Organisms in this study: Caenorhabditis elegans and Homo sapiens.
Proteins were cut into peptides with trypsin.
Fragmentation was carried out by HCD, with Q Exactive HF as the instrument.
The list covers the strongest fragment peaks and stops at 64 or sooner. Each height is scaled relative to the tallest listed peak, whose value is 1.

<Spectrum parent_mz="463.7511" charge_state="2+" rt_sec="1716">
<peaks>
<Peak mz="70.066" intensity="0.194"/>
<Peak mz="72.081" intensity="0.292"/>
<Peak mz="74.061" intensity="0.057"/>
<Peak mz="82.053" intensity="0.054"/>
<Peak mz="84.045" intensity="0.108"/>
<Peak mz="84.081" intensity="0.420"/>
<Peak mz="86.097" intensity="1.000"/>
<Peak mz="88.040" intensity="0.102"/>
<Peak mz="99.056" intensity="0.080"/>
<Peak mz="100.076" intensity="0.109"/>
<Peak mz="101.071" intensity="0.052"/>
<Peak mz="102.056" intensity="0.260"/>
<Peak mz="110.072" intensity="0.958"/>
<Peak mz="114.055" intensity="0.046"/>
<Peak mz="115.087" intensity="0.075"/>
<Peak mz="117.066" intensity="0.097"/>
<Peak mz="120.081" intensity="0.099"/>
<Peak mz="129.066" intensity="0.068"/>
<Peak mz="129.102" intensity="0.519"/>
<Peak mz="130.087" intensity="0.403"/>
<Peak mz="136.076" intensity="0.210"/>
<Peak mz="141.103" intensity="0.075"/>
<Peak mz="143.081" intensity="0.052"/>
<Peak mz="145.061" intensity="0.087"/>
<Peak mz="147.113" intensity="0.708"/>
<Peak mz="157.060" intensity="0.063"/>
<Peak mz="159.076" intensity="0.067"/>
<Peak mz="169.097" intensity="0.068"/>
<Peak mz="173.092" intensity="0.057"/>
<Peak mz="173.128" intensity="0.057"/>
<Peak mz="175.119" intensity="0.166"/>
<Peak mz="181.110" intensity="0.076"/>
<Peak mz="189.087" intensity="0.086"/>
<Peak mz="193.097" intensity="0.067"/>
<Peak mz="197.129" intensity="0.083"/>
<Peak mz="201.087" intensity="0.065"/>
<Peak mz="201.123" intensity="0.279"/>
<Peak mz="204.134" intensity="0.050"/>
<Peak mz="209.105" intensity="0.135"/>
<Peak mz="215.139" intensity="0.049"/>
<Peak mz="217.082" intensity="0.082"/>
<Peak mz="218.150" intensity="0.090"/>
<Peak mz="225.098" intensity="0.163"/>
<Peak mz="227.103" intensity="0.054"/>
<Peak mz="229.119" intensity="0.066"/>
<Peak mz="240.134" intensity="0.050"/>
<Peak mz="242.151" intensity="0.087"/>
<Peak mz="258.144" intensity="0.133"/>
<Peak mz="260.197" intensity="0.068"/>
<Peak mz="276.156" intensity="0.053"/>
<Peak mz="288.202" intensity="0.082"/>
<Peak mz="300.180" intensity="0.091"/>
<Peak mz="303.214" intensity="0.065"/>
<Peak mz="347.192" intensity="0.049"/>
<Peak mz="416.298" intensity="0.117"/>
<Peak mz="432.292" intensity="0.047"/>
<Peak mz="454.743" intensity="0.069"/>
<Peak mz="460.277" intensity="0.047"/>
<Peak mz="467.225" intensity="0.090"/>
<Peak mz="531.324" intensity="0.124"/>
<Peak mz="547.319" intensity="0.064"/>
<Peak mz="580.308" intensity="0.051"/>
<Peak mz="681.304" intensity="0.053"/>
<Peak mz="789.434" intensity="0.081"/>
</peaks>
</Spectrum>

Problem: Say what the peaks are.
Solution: 147.113 = y(1)+, 276.156 = y(2)+, 347.192 = y(3)+, 460.277 = y(4)+, 789.434 = y(7)+, 225.098 = b(2)+, 467.225 = b(4)+, 580.308 = b(5)+, 129.102 = y(1)-H2O+, 130.087 = y(1)-NH3+, 258.144 = y(2)-H2O+, 454.743 = p-H2O++, 173.092 = internal AE-CO, 173.128 = internal SL-CO, 201.087 = internal AE, 201.123 = internal SL, 84.045 = immonium E-H2O, 84.081 = immonium K-NH3, 86.097 = immonium L/I, 102.056 = immonium E, 110.072 = immonium H

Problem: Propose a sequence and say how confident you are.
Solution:
  HSLELAEK (99%)